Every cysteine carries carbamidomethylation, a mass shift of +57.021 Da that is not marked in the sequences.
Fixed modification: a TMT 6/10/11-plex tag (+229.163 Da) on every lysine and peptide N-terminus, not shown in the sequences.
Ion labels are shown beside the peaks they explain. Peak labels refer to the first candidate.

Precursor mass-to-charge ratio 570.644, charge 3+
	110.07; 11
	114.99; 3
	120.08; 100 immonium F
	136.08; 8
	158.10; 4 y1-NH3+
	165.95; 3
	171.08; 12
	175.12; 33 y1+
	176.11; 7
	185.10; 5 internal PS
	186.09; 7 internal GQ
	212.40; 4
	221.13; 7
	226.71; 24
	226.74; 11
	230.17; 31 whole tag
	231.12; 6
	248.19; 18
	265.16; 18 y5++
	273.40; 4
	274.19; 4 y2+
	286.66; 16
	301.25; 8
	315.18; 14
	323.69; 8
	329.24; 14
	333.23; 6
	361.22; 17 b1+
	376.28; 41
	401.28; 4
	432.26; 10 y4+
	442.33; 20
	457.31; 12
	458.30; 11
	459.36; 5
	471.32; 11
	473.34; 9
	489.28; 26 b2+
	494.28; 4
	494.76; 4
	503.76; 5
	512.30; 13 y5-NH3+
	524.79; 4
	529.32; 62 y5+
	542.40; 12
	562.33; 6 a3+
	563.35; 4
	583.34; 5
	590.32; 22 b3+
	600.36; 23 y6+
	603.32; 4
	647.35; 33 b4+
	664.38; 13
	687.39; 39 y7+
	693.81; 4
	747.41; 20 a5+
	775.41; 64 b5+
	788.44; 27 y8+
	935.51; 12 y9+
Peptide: MQTGQFTSAPSAVR
Est. probability: 0.99
Modified residues: only the fixed ones
Elemental formula: C70[13C]4H121N20[15N]O23S
Share of listed intensity explained: 62%
Bonds covered: 12 of 13
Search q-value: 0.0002
Measured neutral mass: 1708.910 Da
Residues whose order the peaks leave open: S11-A12

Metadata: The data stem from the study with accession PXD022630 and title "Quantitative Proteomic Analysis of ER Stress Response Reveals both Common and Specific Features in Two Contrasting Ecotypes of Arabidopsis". This sample is of Arabidopsis thaliana origin. Experimental condition: material: whole seedlings. Peptides were produced with trypsin as the protease. Setup: Q Exactive, HCD.